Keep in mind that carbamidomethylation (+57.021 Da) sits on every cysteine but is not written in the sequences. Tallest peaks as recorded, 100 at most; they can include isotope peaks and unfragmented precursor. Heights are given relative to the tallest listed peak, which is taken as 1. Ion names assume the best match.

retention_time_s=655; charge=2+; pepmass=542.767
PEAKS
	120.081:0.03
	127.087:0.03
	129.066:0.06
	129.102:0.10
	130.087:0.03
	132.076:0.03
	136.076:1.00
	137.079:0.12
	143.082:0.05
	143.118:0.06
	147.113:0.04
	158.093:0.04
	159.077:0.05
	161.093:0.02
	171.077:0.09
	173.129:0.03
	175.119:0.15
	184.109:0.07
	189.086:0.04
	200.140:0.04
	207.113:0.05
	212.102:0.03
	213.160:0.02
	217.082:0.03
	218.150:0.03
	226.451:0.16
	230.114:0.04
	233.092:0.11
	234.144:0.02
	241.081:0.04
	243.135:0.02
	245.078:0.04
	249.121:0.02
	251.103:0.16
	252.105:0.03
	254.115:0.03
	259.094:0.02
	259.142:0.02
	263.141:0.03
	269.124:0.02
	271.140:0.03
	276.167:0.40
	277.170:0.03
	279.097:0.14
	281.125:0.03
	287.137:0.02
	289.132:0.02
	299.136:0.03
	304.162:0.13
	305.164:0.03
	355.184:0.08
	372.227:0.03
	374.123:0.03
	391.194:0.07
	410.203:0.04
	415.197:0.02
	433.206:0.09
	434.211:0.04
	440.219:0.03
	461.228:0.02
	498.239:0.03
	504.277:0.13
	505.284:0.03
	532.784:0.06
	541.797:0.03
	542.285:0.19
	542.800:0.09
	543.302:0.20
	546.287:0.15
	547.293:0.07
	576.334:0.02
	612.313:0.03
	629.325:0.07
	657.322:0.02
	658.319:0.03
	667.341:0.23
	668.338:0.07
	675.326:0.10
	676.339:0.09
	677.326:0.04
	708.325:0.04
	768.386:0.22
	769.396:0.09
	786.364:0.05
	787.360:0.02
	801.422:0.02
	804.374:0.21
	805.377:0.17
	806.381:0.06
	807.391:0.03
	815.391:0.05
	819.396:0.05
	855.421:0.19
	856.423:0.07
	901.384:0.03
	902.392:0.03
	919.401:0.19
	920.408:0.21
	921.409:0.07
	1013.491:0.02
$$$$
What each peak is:
y1 +R 175.119
y2 +T 276.167
y3 +D 391.194
y4 +I 504.277
y5 +Y 667.341
y6 +T 768.386
y7 +S 855.421
y9 +GT 1013.491
b2 +AG 129.066
b3 +T 230.114
y1-17 158.093
y2-17 259.142
y9-18^2+ 498.239
b3-18 212.102
b4-18 299.136
GT internal 159.077
TS-28 internal 161.093
TS-18 internal 171.077
TS internal 189.086
DT internal 217.082
imm. Y 136.076
imm. Y iso1 137.079
y2 iso1 277.170
y4 iso1 505.284
y5 iso1 668.338
y6 iso1 769.396
y7 iso1 856.423
Possible sequences:
1. AGTSTYIDTR | 99%
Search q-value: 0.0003
Taxon: Homo sapiens
Precursor neutral mass: 1083.519 Da
Order not fixed by the main ion series: none
Probable second peptide in the scan: YDEELEER, charge 2, m/z 541.74; its peaks: b2 279.097, y2 304.162, y3 433.206, y4 546.287, y5 675.326, y6 804.374, y7 919.401

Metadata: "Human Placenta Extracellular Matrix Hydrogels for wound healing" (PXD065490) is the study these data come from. This sample is of Homo sapiens origin. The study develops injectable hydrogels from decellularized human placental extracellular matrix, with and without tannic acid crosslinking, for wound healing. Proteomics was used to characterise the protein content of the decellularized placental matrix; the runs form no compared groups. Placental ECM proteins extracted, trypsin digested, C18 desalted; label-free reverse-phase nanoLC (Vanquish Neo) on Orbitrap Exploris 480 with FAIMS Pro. Sample details: material: decellularized placental extracellular matrix. Digested with trypsin. MS/MS acquired on Orbitrap Exploris 480.